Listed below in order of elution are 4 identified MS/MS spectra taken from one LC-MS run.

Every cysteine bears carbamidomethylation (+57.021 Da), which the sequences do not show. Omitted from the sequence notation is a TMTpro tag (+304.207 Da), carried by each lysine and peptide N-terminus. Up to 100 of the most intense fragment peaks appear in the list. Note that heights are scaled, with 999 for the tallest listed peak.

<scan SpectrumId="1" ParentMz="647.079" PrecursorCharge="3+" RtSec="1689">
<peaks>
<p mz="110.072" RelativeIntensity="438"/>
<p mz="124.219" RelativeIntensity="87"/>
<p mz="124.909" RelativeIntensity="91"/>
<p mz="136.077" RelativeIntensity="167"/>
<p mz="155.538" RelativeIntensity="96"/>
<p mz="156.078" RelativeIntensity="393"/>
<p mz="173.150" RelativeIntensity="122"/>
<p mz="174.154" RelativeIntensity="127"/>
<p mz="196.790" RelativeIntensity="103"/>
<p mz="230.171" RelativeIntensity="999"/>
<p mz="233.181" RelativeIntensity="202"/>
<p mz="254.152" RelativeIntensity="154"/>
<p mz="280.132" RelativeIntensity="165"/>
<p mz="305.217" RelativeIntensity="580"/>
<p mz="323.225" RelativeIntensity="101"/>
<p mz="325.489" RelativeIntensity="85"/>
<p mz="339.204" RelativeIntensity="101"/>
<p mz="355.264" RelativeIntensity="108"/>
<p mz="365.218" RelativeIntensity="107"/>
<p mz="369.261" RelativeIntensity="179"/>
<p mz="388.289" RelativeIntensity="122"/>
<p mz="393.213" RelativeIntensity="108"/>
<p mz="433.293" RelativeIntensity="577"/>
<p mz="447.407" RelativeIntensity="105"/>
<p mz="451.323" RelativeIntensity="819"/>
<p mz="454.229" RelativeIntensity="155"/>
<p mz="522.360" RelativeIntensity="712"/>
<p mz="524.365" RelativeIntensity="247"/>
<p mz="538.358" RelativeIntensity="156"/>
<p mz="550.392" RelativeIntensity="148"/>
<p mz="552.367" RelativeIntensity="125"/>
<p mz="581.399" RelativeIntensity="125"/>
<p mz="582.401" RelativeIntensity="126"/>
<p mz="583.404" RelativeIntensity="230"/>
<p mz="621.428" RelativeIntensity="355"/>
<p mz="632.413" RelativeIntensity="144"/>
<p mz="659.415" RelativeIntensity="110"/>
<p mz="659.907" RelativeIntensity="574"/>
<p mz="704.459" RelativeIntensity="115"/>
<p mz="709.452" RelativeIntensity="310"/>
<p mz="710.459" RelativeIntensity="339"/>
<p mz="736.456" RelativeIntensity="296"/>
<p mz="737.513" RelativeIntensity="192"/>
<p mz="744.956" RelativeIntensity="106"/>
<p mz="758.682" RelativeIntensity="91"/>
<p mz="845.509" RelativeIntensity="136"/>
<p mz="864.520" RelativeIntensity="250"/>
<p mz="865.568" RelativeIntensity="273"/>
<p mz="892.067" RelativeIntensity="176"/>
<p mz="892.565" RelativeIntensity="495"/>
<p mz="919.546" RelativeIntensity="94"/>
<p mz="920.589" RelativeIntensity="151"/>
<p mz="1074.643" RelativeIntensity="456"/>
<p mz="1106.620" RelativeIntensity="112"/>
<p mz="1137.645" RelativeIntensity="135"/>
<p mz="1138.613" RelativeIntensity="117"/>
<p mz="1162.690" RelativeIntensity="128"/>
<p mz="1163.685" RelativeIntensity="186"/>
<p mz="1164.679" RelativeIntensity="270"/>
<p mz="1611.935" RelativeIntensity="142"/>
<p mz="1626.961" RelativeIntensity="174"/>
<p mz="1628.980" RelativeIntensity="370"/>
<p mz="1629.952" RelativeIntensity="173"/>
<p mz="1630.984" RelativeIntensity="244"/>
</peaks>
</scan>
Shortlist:
  KQPLQDVAK [high]
Elemental formula: C69[13C]21H154N16[15N]6O23; Explained intensity: 39%; Neutral mass: 1938.215 Da; Order not shown by the fragments: P3-L4
What each peak is:
* 305.217 = whole tag
* 339.204 = QPL internal
* 369.261 = b1++
* 433.293 = b2++
* 451.323 = y1
* 454.229 = PLQD internal
* 522.360 = y2
* 538.358 = b4++
* 621.428 = y3
* 659.907 = b6++
* 736.456 = y4
* 737.513 = b1
* 744.956 = b8++
* 864.520 = y5
* 865.568 = b2
* 1074.643 = y7

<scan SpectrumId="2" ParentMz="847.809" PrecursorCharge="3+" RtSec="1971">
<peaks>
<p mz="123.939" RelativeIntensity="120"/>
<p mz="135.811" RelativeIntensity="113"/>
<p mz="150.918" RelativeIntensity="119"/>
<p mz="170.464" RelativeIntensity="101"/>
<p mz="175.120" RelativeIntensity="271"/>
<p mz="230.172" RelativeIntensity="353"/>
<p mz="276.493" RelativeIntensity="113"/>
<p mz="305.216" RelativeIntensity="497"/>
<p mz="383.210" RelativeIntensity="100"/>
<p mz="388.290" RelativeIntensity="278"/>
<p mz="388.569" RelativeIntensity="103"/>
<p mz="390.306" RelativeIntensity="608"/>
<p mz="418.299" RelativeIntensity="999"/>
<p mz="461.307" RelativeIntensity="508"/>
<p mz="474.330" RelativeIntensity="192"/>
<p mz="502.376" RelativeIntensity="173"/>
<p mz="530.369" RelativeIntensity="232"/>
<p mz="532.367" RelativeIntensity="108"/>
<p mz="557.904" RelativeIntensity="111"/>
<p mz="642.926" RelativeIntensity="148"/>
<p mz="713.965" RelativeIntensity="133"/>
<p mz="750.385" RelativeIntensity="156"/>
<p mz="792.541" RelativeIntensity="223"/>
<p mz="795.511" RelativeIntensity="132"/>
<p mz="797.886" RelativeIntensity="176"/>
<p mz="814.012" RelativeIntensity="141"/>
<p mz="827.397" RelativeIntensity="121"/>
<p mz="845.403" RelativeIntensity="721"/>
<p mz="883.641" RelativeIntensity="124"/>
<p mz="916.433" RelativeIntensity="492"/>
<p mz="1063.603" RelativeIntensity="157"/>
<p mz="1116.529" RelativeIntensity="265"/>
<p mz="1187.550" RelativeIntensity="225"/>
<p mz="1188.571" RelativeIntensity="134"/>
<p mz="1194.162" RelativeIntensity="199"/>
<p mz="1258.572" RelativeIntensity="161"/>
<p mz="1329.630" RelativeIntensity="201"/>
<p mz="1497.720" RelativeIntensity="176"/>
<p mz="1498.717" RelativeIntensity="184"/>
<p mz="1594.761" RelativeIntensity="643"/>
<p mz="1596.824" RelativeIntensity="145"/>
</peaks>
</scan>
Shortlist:
  LPKPPAAAAAEAPGAGAGMER [high]
Elemental formula: C99[13C]14H187N27[15N]4O32S; Explained intensity: 60%; Neutral mass: 2540.405 Da; Order not shown by the fragments: P2-K3, P5-A6, A10-E11, P13-E20
What each peak is:
* 175.120 = y1
* 305.216 = whole tag
* 390.306 = a1
* 418.299 = b1
* 474.330 = b3++
* 795.511 = PKPPA internal
* 797.886 = y18++
* 827.397 = y9-H2O
* 845.403 = y9
* 916.433 = y10
* 1116.529 = y12
* 1187.550 = y13
* 1258.572 = y14
* 1329.630 = y15
* 1497.720 = y17
* 1498.717 = y17 isotope
* 1594.761 = y18

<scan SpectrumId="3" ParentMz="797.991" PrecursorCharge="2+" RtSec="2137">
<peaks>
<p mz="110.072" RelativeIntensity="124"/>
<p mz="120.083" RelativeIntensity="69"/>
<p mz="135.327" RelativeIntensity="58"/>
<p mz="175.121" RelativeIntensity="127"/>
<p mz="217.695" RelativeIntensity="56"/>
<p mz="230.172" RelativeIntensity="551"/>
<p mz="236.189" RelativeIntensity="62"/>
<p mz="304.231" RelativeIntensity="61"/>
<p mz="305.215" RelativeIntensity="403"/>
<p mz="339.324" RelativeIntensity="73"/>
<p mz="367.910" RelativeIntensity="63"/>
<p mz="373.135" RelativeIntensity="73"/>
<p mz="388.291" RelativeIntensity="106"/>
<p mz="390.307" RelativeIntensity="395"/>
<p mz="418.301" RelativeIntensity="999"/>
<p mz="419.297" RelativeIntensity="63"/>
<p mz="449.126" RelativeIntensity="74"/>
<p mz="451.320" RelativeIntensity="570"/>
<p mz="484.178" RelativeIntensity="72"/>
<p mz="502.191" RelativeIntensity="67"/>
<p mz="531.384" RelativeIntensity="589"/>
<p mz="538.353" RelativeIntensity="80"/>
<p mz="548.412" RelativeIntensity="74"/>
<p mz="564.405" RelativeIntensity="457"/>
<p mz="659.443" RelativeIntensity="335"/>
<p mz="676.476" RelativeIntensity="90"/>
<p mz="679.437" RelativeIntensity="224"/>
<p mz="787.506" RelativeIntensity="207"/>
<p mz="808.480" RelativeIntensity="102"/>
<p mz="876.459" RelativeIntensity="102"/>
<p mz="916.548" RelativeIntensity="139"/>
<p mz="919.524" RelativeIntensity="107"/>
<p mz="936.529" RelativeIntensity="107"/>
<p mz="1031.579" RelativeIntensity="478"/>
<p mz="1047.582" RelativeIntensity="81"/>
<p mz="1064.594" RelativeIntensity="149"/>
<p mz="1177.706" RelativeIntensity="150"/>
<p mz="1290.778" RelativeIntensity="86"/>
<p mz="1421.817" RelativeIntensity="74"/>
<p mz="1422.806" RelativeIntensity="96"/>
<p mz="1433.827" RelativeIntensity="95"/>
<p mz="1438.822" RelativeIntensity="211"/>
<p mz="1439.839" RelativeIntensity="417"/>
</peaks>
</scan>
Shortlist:
  LIQQEDIK [high]
Elemental formula: C59[13C]14H125N13[15N]4O21; Explained intensity: 62%; Neutral mass: 1593.967 Da; Order not shown by the fragments: none
What each peak is:
* 305.215 = whole tag
* 373.135 = QED internal
* 390.307 = a1
* 418.301 = b1
* 451.320 = y1
* 531.384 = b2
* 564.405 = y2
* 659.443 = b3
* 679.437 = y3
* 787.506 = b4
* 808.480 = y4
* 916.548 = b5
* 936.529 = y5
* 1031.579 = b6
* 1047.582 = y6-NH3
* 1064.594 = y6

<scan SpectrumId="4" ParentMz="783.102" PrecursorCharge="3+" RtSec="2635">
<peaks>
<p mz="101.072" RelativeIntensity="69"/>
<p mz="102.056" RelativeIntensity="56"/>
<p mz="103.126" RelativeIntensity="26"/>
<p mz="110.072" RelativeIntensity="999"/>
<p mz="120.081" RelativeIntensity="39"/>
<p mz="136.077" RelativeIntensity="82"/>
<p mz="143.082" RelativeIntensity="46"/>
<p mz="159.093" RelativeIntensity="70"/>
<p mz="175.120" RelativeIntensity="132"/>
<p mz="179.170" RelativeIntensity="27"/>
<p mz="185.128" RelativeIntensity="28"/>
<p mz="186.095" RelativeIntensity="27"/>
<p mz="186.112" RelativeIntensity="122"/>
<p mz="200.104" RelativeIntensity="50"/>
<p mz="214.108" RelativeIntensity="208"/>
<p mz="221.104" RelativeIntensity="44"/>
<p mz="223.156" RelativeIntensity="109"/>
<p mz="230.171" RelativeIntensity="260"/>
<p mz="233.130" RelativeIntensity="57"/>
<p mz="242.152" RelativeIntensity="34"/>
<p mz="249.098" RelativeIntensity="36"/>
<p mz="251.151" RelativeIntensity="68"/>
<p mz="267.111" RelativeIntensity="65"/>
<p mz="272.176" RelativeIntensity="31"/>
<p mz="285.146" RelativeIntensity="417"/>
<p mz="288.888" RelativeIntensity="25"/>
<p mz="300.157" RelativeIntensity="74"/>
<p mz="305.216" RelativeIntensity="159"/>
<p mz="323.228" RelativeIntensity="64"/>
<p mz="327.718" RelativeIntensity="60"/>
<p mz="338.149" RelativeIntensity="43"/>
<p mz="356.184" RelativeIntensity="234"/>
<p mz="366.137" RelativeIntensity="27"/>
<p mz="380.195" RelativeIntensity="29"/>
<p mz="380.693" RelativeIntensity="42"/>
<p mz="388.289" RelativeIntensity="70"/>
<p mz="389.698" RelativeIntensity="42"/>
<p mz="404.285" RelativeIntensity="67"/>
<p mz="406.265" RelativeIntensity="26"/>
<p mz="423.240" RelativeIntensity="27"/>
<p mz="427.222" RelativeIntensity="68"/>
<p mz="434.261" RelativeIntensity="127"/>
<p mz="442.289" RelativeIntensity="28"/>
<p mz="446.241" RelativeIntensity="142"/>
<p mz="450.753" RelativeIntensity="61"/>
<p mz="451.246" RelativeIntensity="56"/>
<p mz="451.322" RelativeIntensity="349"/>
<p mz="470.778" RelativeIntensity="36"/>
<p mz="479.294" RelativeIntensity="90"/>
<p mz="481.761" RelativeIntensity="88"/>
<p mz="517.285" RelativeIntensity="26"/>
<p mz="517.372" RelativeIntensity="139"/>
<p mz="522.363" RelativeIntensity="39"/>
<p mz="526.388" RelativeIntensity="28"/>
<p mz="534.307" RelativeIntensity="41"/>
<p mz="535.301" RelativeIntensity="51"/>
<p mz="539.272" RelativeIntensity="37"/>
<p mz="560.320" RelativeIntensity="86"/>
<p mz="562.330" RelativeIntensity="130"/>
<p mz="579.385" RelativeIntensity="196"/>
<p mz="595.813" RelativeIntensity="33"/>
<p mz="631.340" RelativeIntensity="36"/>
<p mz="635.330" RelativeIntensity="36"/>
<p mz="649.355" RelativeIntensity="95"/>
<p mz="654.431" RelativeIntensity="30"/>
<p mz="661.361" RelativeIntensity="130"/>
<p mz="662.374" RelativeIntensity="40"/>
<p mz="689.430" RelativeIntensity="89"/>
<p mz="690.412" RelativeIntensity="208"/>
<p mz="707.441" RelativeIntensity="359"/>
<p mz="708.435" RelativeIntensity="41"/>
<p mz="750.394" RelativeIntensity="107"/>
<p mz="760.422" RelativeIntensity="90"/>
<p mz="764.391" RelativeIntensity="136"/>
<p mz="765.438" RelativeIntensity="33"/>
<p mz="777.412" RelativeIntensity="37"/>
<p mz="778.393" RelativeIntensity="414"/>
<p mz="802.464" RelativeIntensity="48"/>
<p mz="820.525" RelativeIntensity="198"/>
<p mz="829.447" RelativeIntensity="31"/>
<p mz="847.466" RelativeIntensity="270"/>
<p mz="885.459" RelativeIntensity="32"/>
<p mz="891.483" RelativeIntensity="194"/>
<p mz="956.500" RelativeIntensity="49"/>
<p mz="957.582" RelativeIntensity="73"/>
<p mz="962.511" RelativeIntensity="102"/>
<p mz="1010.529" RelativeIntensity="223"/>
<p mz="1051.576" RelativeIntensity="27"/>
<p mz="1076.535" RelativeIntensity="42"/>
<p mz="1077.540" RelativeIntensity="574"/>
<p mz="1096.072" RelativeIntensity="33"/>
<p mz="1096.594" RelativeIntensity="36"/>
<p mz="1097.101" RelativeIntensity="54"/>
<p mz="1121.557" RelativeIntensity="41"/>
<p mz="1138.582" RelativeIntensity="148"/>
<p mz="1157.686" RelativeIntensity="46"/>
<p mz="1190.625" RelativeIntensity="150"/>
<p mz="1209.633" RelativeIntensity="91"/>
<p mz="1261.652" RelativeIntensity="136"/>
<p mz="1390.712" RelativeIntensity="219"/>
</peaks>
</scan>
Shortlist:
  EQSELADLAEHIQQK [high]
Elemental formula: C89[13C]14H169N23[15N]4O34; Explained intensity: 54%; Neutral mass: 2346.284 Da; Order not shown by the fragments: Q2-S3
What each peak is:
* 101.072 = imm Q
* 102.056 = imm E
* 110.072 = imm H
* 185.128 = LA internal
* 223.156 = HI-CO internal
* 242.152 = IQ internal
* 249.098 = EH-H2O internal
* 251.151 = HI internal
* 267.111 = EH internal
* 300.157 = LAD internal
* 305.216 = whole tag
* 338.149 = AEH internal
* 380.195 = EHI internal
* 406.265 = a1
* 434.261 = b1
* 451.322 = y1
* 470.778 = y5-NH3++
* 479.294 = y5++
* 535.301 = y6-NH3++
* 579.385 = y2
* 631.340 = b3-H2O
* 649.355 = b3
* 689.430 = y3-H2O
* 690.412 = y3-NH3
* 707.441 = y3
* 750.394 = a4
* 764.391 = b11++
* 777.412 = p-NH3+++
* 778.393 = b4
* 820.525 = y4
* 891.483 = b5
* 957.582 = y5
* 962.511 = b6
* 1077.540 = b7
* 1190.625 = b8
* 1261.652 = b9
* 1390.712 = b10

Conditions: The biological material was derived from Mus musculus. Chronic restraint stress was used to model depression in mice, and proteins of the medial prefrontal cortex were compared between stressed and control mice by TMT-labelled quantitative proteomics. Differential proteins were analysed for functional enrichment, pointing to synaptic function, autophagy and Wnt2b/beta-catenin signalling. Experimental condition: material: medial prefrontal cortex. Digestion protease: trypsin. Mass spectrometer used: Orbitrap Fusion Lumos.